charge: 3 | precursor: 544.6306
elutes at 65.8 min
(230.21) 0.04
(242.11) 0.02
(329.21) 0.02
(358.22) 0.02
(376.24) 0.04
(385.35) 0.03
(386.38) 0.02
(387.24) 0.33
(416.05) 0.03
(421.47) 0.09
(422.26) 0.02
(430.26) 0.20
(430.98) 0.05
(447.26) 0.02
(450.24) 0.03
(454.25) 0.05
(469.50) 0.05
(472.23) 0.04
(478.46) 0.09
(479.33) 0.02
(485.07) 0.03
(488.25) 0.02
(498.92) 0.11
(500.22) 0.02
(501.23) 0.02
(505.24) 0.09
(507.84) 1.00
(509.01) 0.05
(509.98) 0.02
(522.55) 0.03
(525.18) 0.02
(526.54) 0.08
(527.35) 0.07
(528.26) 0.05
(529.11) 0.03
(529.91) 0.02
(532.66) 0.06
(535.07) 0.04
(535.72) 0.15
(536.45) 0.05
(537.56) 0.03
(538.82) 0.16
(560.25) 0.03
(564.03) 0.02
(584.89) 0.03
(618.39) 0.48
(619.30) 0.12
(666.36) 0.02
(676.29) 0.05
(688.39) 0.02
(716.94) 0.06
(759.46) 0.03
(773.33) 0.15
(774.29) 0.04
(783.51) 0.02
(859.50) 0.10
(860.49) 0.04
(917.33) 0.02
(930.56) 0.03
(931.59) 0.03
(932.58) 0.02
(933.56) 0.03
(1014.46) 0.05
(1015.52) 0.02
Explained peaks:
y6 676.29
y7 773.33
y7 2+ 387.24
y9 917.33
y10 1014.46
y10 2+ 507.84
b2 505.24
b3 618.39
b4 2+ 358.22
b6 859.50
b6 2+ 430.26
y10-H2O 2+ 498.92
b6-H2O 2+ 421.47
precursor-H2O 3+ 538.82
b3 M+1 619.30
y7 M+1 774.29
y10 M+1 1015.52
Proposed peptides:
  FK[+229.1629]IPGSPPESMGR (0.99)
Modified residues: a TMT 6/10/11-plex tag on K2 | Formula: C70[13C]4H119N18[15N]O20S | Theoretical neutral mass: 1630.8704 Da | Error: -0.3 ppm | Source protein: Rab GDP dissociation inhibitor beta (GDI2, P50395) | Location: 56-68 | Organism: Homo sapiens

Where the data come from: The sample analysed here came from Homo sapiens. Recorded for this sample: strain: SH-SY5Y; material: cell lysate; extract: streptavidin enrichment of probe-labelled proteins. Cleavage enzyme: trypsin. Spectra from Orbitrap Fusion Lumos, fragmentation method CID. MS2 resolution: low (0.5 m/z tolerance).